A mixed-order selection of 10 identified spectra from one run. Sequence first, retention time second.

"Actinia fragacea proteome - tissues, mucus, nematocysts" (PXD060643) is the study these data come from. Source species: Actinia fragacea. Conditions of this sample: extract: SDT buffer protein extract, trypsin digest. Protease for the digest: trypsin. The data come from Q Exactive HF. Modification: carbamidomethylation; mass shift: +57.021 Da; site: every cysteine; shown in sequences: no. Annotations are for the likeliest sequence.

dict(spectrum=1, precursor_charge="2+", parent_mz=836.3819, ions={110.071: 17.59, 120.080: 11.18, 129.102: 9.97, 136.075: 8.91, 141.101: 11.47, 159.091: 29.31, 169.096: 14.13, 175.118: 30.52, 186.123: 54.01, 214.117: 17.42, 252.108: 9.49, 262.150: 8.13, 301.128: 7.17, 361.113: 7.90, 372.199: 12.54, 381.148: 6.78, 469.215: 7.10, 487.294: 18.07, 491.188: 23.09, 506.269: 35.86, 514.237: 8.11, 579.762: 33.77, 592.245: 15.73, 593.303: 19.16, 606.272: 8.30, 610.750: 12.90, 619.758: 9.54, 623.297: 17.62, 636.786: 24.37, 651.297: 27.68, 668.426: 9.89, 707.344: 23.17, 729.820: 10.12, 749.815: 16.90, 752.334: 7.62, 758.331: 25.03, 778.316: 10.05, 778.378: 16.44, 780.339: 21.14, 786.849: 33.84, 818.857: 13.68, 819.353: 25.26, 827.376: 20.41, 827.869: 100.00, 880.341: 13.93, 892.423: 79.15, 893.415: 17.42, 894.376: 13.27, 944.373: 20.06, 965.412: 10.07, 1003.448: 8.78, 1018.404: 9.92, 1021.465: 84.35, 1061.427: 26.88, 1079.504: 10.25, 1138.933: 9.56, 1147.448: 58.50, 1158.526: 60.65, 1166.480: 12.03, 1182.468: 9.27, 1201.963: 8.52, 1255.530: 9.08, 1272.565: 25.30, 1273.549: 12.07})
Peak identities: {"175.118": "y1", "262.150": "y2", "506.269": "y4", "593.303": "y5", "707.344": "y6", "778.378": "y7", "892.423": "y8", "1021.465": "y9", "1158.526": "y10", "579.762": "y10++", "1272.565": "y11", "636.786": "y11++", "729.820": "y12++", "758.331": "y13++", "786.849": "y14++", "214.117": "b3", "514.237": "b5", "651.297": "b6", "780.339": "b7", "894.376": "b8", "965.412": "b9", "1166.480": "b11", "1003.448": "y9-H2O", "1255.530": "y11-NH3", "749.815": "y13-NH3++", "129.102": "a2", "186.123": "a3", "623.297": "a6", "827.376": "precursor-H2O++", "827.869": "precursor-NH3++", "252.108": "internal NH", "301.128": "internal WN", "381.148": "internal NHE", "110.071": "H immonium", "120.080": "F immonium", "159.091": "W immonium"}
First choice: VGGWNHENANSPFSR
Confidence in the match: almost certain
Recorded at 28.8 min

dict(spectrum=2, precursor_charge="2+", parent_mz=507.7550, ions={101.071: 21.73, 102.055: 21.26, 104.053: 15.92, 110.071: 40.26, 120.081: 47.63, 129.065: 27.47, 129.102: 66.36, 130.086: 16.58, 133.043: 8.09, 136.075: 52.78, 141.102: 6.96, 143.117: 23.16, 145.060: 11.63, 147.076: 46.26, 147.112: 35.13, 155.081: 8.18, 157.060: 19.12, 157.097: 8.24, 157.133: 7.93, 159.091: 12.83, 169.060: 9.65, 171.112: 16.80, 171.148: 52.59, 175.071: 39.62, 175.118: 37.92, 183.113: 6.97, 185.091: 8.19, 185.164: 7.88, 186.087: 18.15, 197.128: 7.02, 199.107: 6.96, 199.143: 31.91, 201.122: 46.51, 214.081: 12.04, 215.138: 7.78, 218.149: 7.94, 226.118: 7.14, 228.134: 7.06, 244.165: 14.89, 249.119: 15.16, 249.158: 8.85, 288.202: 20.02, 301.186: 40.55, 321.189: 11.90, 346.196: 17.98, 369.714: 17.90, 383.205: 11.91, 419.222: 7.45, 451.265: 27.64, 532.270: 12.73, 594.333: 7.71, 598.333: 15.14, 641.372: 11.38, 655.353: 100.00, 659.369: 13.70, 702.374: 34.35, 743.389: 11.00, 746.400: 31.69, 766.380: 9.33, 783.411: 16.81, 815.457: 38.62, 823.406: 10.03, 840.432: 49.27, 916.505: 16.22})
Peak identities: {"175.118": "y1", "288.202": "y2", "451.265": "y3", "598.333": "y4", "655.353": "y5", "783.411": "y6", "840.432": "y7", "175.071": "b2", "766.380": "y6-NH3", "823.406": "y7-NH3", "157.060": "b2-H2O", "214.081": "b3-H2O", "147.076": "a2", "101.071": "Q immonium", "120.081": "F immonium", "136.075": "Y immonium"}
First choice: SSGQGFYLR
Confidence in the match: almost certain
Recorded at 28.2 min

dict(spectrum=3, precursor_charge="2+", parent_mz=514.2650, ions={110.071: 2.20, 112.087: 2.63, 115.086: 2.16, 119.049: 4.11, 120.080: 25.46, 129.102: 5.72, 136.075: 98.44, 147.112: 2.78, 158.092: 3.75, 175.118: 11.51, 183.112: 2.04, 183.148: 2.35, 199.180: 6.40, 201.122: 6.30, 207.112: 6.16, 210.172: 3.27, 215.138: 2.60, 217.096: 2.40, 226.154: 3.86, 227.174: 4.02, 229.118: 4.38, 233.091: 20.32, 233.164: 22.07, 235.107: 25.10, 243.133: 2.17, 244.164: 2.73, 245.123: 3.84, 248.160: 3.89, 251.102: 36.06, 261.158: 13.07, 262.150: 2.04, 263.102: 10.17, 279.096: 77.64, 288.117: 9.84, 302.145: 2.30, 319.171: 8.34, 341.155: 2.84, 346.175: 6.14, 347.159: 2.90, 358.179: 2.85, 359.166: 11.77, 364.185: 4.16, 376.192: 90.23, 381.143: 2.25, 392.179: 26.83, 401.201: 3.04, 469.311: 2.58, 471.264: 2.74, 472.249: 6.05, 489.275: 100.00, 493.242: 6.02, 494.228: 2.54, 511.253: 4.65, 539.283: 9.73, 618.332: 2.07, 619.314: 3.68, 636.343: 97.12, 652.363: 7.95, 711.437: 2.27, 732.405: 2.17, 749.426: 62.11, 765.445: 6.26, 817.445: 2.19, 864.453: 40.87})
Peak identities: {"175.118": "y1", "262.150": "y2", "319.171": "y3", "376.192": "y4", "489.275": "y5", "636.343": "y6", "749.426": "y7", "864.453": "y8", "279.096": "b2", "392.179": "b3", "158.092": "y1-NH3", "245.123": "y2-NH3", "302.145": "y3-NH3", "358.179": "y4-H2O", "359.166": "y4-NH3", "471.264": "y5-H2O", "472.249": "y5-NH3", "618.332": "y6-H2O", "619.314": "y6-NH3", "732.405": "y7-NH3", "251.102": "a2", "364.185": "a3", "201.122": "internal DL-CO", "229.118": "internal DL", "233.164": "internal LF-CO", "261.158": "internal LF", "112.087": "R-NH3 immonium", "120.080": "F immonium", "136.075": "Y immonium"}
First choice: YDLFLGGSR
Confidence in the match: almost certain
Recorded at 47.7 min

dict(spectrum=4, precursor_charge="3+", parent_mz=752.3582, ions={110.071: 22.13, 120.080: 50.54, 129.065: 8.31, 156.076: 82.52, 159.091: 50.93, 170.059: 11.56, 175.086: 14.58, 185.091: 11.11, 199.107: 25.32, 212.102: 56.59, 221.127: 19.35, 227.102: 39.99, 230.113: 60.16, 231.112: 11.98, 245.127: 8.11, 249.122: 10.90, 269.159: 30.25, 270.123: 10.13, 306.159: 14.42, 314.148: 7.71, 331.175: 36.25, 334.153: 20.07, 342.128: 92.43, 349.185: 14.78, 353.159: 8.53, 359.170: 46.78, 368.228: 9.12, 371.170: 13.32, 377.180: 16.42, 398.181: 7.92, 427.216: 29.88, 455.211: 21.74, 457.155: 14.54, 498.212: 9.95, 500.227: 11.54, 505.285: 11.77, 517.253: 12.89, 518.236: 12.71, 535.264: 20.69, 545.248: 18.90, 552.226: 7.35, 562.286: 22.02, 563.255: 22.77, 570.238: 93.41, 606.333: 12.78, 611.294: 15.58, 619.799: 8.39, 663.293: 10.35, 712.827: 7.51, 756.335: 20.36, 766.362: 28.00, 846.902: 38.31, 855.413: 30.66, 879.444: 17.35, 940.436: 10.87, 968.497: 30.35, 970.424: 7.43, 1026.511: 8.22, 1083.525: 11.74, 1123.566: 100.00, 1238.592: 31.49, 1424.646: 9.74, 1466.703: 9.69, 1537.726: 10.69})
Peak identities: {"156.076": "y1", "269.159": "y2", "368.228": "y3", "505.285": "y4", "606.333": "y5", "766.362": "y6", "879.444": "y7", "1026.511": "y8", "1123.566": "y9", "562.286": "y9++", "1238.592": "y10", "619.799": "y10++", "1466.703": "y12", "846.902": "y14++", "129.065": "b2", "230.113": "b3", "377.180": "b4", "563.255": "b5", "212.102": "b3-H2O", "359.170": "b4-H2O", "545.248": "b5-H2O", "349.185": "a4", "535.264": "a5", "199.107": "internal PE-CO", "221.127": "internal TF-CO", "227.102": "internal PE", "231.112": "internal TF-H2O", "245.127": "internal PF", "249.122": "internal TF", "306.159": "internal FW-CO", "334.153": "internal FW", "342.128": "internal PED", "455.211": "internal PEDI", "498.212": "internal CTHV", "570.238": "internal PEDID", "110.071": "H immonium", "120.080": "F immonium", "159.091": "W immonium"}
First choice: GATFWPEDIDPFLCTHVIH
Confidence in the match: almost certain
Recorded at 74.4 min

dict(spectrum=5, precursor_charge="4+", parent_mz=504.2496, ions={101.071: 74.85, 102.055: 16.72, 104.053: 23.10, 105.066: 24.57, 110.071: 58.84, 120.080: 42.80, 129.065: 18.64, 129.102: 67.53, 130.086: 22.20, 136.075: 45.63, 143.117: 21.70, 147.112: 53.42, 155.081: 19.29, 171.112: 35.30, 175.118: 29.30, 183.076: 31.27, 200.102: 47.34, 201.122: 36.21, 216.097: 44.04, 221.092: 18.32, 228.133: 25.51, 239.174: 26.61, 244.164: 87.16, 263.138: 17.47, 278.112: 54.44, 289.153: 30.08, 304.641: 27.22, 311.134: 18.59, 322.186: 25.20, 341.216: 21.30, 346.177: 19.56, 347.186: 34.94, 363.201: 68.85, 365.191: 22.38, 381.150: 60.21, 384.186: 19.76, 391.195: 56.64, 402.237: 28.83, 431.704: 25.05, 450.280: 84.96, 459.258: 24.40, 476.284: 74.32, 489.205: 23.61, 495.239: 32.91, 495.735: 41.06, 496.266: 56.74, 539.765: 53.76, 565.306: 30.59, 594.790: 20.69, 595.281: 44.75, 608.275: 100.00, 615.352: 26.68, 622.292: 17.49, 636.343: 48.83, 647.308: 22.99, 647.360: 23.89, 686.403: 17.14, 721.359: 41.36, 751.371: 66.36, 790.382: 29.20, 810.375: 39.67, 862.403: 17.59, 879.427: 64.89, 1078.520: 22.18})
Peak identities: {"147.112": "y1", "450.280": "y3", "565.306": "y4", "636.343": "y5", "751.371": "y6", "879.427": "y7", "1078.520": "y9", "539.765": "y9++", "647.308": "y11++", "228.133": "b2", "365.191": "b3", "608.275": "b6", "304.641": "b6++", "721.359": "b7", "129.102": "y1-H2O", "130.086": "y1-NH3", "862.403": "y7-NH3", "431.704": "y7-NH3++", "594.790": "y10-H2O++", "595.281": "y10-NH3++", "790.382": "b8-H2O", "495.239": "b10-H2O++", "495.735": "b10-NH3++", "129.065": "internal GA", "200.102": "internal QA", "201.122": "internal LS", "216.097": "internal SQ", "381.150": "internal HGAD", "101.071": "Q immonium", "110.071": "H immonium", "120.080": "F immonium"}
First choice: VQHGADLSQAQQDADFRK
Confidence in the match: almost certain
Recorded at 21.7 min

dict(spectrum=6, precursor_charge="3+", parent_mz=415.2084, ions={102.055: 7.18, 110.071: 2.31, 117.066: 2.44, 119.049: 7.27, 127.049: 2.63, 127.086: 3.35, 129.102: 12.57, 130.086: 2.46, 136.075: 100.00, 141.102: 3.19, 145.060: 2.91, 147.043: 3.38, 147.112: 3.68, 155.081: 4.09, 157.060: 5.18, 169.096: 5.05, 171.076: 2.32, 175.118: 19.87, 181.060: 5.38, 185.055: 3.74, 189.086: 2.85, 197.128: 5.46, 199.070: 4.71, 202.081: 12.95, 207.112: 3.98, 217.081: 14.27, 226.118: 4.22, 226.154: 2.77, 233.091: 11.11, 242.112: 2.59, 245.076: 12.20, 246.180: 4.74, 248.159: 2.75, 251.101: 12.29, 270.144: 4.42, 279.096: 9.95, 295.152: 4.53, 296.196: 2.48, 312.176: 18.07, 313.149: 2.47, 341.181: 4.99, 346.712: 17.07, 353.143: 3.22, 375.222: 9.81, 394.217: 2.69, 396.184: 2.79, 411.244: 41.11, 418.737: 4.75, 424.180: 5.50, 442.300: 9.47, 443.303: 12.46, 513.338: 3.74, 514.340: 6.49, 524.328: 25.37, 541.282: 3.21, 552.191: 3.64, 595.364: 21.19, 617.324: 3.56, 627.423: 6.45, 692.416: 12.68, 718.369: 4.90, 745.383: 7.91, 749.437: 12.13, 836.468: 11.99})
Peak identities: {"175.118": "y1", "312.176": "y2", "411.244": "y3", "524.328": "y4", "595.364": "y5", "692.416": "y6", "346.712": "y6++", "749.437": "y7", "375.222": "y7++", "836.468": "y8", "418.737": "y8++", "279.096": "b2", "552.191": "b5", "295.152": "y2-NH3", "394.217": "y3-NH3", "251.101": "a2", "117.066": "internal SG-CO", "127.049": "internal SG-H2O", "127.086": "internal GP-CO", "141.102": "internal PA-CO", "145.060": "internal SG", "155.081": "internal GP", "169.096": "internal PA", "189.086": "internal ES-CO", "199.070": "internal ES-H2O", "217.081": "internal ES", "226.118": "internal GPA", "242.112": "internal SGP", "245.076": "internal DE", "313.149": "internal SGPA", "102.055": "E immonium", "110.071": "H immonium", "136.075": "Y immonium"}
First choice: YDESGPAIVHR
Confidence in the match: almost certain
Recorded at 19.8 min

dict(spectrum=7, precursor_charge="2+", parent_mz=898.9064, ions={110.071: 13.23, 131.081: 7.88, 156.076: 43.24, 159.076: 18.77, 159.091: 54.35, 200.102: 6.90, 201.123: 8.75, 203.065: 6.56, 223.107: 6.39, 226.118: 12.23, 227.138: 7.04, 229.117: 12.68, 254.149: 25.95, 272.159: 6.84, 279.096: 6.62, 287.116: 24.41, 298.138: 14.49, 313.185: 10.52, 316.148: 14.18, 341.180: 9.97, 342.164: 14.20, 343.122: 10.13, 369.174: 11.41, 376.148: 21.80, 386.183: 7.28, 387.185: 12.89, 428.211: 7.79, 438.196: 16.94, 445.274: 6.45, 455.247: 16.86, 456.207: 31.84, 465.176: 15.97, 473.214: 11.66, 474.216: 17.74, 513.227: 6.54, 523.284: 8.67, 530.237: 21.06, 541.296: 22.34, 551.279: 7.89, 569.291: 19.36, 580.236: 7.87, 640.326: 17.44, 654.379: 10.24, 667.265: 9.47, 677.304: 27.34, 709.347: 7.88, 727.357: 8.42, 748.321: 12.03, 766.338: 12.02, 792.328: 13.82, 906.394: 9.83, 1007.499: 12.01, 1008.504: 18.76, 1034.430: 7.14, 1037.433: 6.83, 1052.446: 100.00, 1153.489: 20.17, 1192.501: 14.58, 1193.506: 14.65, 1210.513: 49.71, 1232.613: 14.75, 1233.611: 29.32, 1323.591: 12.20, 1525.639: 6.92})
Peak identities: {"156.076": "y1", "287.116": "y2", "386.183": "y3", "473.214": "y4", "530.237": "y5", "677.304": "y6", "792.328": "y7", "1052.446": "y9", "1153.489": "y10", "1210.513": "y11", "1323.591": "y12", "159.076": "b2", "272.159": "b3", "387.185": "b4", "474.216": "b5", "1034.430": "y9-H2O", "1192.501": "y11-H2O", "254.149": "b3-H2O", "369.174": "b4-H2O", "456.207": "b5-H2O", "569.291": "b6-H2O", "727.357": "b8-H2O", "131.081": "a2", "201.123": "internal SL", "203.065": "internal DS", "229.117": "internal ID", "279.096": "internal YD", "298.138": "internal IDS-H2O", "316.148": "internal IDS", "376.148": "internal PYD", "580.236": "internal PYDFG", "667.265": "internal PYDFGS", "110.071": "H immonium", "1193.506": "y11-H2O isotope"}
First choice: GTIDSLGTPYDFGSVMH
Confidence in the match: highly likely
Recorded at 65.8 min

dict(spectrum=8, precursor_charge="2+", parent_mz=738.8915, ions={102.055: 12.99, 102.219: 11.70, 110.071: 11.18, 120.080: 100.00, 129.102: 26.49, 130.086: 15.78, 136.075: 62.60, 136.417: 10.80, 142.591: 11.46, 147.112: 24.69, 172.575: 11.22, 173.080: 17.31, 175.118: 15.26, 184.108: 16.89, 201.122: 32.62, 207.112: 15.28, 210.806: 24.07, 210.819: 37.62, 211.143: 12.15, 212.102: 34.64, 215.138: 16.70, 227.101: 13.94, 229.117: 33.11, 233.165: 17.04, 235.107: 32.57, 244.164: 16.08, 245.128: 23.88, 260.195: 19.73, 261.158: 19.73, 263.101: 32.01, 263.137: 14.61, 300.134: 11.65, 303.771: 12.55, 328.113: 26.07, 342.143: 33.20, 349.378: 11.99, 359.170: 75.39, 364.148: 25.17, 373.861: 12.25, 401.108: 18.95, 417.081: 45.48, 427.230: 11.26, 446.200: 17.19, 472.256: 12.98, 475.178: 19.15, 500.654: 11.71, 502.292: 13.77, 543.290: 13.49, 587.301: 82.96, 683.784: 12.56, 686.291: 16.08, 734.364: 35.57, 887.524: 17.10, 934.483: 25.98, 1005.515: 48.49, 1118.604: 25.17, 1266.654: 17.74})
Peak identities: {"147.112": "y1", "260.195": "y2", "587.301": "y5", "734.364": "y6", "934.483": "y8", "1005.515": "y9", "1118.604": "y10", "212.102": "b2", "359.170": "b3", "472.256": "b4", "543.290": "b5", "129.102": "y1-H2O", "130.086": "y1-NH3", "342.143": "b3-NH3", "184.108": "a2", "201.122": "internal SL", "229.117": "internal DI", "233.165": "internal FI-CO", "245.128": "internal PF", "261.158": "internal FI", "328.113": "internal PDD", "475.178": "internal FPDD", "120.080": "F immonium"}
First choice: NPFIASLFPDDIK
Confidence in the match: almost certain
Recorded at 72.6 min

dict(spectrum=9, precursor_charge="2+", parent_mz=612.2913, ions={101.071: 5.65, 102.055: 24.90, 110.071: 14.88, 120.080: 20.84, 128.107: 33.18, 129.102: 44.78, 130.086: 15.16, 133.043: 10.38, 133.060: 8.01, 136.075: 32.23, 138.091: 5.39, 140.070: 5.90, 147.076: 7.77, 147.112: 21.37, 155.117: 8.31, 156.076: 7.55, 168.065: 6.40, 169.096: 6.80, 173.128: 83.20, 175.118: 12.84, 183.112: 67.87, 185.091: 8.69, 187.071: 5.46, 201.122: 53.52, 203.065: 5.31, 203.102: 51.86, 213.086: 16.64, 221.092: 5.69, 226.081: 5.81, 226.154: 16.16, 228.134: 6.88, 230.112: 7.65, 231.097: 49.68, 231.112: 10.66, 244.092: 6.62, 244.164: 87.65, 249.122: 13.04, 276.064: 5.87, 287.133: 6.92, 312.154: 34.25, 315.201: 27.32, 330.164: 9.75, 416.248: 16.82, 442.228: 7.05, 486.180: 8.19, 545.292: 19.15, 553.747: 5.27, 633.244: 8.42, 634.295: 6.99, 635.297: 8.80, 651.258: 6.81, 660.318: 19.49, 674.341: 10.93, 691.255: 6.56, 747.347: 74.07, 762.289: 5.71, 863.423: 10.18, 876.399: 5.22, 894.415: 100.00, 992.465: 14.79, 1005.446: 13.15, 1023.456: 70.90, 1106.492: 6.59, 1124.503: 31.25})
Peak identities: {"147.112": "y1", "244.164": "y2", "315.201": "y3", "416.248": "y4", "545.292": "y5", "660.318": "y6", "747.347": "y7", "894.415": "y8", "1023.456": "y9", "1124.503": "y10", "201.122": "b2", "330.164": "b3", "129.102": "y1-H2O", "130.086": "y1-NH3", "226.154": "y2-H2O", "876.399": "y8-H2O", "1005.446": "y9-H2O", "1106.492": "y10-H2O", "553.747": "y10-H2O++", "183.112": "b2-H2O", "312.154": "b3-H2O", "173.128": "a2", "169.096": "internal AP", "203.065": "internal SD", "203.102": "internal TE-CO", "213.086": "internal TE-H2O", "231.097": "internal TE", "102.055": "E immonium", "120.080": "F immonium"}
First choice: VTEFSDETAPK
Confidence in the match: almost certain
Recorded at 22.2 min

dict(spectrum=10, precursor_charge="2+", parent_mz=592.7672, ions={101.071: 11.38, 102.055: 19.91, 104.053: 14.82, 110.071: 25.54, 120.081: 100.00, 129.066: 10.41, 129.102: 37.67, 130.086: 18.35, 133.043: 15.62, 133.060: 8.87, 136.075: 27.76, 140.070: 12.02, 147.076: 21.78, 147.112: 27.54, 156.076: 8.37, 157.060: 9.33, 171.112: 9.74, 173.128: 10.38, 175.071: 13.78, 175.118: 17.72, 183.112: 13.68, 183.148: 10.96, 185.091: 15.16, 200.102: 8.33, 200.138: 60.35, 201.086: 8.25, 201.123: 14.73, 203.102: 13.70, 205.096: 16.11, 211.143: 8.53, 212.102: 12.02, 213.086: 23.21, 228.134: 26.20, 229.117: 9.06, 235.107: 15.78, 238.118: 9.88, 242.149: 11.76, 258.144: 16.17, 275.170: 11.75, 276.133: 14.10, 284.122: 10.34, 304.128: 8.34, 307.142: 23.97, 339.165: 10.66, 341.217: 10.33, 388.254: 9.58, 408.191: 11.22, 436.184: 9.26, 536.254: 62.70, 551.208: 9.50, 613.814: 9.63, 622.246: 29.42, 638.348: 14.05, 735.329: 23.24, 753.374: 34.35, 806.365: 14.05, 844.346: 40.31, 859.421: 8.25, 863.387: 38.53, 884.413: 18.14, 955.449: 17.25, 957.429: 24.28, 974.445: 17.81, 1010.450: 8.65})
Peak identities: {"147.112": "y1", "307.142": "y2", "436.184": "y3", "551.208": "y4", "622.246": "y5", "735.329": "y6", "806.365": "y7", "863.387": "y8", "1010.450": "y9", "175.071": "b2", "129.102": "y1-H2O", "130.086": "y1-NH3", "157.060": "b2-H2O", "304.128": "b3-H2O", "147.076": "a2", "242.149": "internal GAL", "276.133": "internal FGA", "102.055": "E immonium", "120.081": "F immonium", "133.043": "C(cam) immonium"}
First choice: SSFGALADECK
Confidence in the match: almost certain
Recorded at 29.8 min